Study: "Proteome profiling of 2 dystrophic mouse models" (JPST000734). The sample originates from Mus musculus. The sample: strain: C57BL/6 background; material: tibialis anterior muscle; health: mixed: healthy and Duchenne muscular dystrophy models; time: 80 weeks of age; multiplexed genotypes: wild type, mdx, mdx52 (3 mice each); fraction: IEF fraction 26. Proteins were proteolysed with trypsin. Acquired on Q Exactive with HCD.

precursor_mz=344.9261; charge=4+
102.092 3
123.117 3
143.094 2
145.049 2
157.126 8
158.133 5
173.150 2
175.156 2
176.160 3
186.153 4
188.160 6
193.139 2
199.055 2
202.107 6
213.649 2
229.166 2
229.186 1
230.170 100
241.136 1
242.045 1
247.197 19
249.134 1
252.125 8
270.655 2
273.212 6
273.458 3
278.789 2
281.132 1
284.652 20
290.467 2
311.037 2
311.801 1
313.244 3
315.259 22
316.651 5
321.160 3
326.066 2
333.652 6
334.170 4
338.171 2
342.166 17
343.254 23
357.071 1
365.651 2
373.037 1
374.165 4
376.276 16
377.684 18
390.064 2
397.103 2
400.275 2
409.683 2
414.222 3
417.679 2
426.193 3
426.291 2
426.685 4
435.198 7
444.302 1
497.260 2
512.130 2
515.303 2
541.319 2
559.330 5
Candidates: {"(tmt)-LTDADAM(ox)K(tmt), carrying a calcium ion in place of two protons (+37.947 Da) at an undetermined site": "90%"}
Species: Mus musculus | Observed mass: 1375.675 Da
Peak annotations: 230.170 intact tag; 315.259 a1; 342.166 y4-CH4SO²⁺; 343.254 b1; 365.651 y4-NH3²⁺; 374.165 y4²⁺; 376.276 y1; 377.684 y5-CH4SO²⁺; 409.683 y5²⁺; 426.291 b2-H2O; 444.302 b2; 541.319 b3-H2O; 559.330 b3